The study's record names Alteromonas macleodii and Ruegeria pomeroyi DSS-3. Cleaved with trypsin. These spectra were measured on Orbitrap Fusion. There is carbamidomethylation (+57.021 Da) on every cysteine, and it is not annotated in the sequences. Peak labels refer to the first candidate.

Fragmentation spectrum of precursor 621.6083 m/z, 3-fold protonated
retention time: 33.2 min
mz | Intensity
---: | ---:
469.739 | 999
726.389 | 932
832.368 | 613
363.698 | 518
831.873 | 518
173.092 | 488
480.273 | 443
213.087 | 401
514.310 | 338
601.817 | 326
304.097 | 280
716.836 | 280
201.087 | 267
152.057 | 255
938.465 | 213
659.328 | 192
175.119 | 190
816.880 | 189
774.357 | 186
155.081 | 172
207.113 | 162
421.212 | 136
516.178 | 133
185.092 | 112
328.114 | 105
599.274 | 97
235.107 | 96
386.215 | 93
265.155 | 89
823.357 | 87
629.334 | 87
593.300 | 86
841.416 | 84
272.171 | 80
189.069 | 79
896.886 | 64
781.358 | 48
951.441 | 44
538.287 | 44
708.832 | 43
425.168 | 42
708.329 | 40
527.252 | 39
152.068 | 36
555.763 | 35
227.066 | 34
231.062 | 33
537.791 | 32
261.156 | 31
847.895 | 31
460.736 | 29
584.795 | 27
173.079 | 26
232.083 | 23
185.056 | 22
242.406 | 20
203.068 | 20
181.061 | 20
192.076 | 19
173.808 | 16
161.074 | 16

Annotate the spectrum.
175.119 = y(1) | 480.273 = y(8)++ | 537.791 = y(9)++ | 601.817 = y(10)++ | 659.328 = y(11)++ | 716.836 = y(12)++ | 774.357 = y(13)++ | 831.873 = y(14)++ | 201.087 = b(2) | 593.300 = y(10)-NH3++ | 708.329 = y(12)-NH3++ | 823.357 = y(14)-NH3++ | 173.092 = a(2) | 708.832 = y(12)-NH3++ 13C | 832.368 = y(14)++ 13C

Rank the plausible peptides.
* AEDDDDQDSGNELRKR, 0.99

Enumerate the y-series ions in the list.
y1, y8, y9, y10, y11, y12, y13 and y14.